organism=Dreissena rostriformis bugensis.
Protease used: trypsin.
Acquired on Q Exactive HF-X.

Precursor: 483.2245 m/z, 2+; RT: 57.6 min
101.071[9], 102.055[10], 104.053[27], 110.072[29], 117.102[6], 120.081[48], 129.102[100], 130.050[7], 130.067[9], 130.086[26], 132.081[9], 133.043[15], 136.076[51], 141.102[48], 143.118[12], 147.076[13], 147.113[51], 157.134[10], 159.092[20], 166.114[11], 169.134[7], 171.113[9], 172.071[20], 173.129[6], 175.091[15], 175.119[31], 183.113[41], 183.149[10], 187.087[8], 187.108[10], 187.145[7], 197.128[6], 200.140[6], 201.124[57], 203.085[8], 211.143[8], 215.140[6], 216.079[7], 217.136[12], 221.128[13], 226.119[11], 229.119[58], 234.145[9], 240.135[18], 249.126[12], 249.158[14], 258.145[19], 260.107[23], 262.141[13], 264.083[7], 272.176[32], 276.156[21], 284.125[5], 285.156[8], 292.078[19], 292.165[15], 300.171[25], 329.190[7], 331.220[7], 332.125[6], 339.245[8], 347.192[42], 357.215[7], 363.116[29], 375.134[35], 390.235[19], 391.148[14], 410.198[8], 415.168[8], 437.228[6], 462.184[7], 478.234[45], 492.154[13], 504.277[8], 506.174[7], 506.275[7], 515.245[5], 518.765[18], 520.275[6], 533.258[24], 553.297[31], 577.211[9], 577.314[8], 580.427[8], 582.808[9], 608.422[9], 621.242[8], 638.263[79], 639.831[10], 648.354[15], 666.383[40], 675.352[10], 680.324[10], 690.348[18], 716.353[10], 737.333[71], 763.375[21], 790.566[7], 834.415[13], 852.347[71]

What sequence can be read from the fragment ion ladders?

Precursor at m/z 483.2245 and 2+, hence neutral mass 964.434 Da.

Beginning at water plus a proton (19.018), read the y ions from the C-terminus:
y1 147.113: +128.095 = K
y2 276.156: +129.043 = E
y3 347.192: +71.036 = A
y4 478.234: +131.042 = M
y5 638.263: +160.029 = C(+57.02)
y6 737.333: +99.070 = V
The gap from the last y ion to the whole peptide (MH+) is 228.11, which corresponds to tentatively D + L/I, or E + V, or M + P, order unknown

Partial sequence: <228.11>VC(cam)MAEK.

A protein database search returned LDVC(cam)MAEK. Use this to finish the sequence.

- LD: calculated 228.111, observed 228.11
Its calculated mass is 964.436 Da, and the precursor gives 964.434.

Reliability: very strong, 99%
Assigned peaks: y1 at 147.11; y2 at 276.16; y3 at 347.19; y4 at 478.23; y5 at 638.26; y6 at 737.33; b2 at 229.12; y1-H2O at 129.10; y1-NH3 at 130.09; y2-H2O at 258.15; y5-NH3 at 621.24; a2 at 201.12; internal-MAE at 332.13; internal-C(cam)MA at 363.12; internal-DVC(cam) at 375.13; internal-VC(cam)M at 391.15; internal-VC(cam)MA at 462.18; internal-DVC(cam)M at 506.17; imm(E) at 102.06; imm(M) at 104.05; imm(C(cam)) at 133.04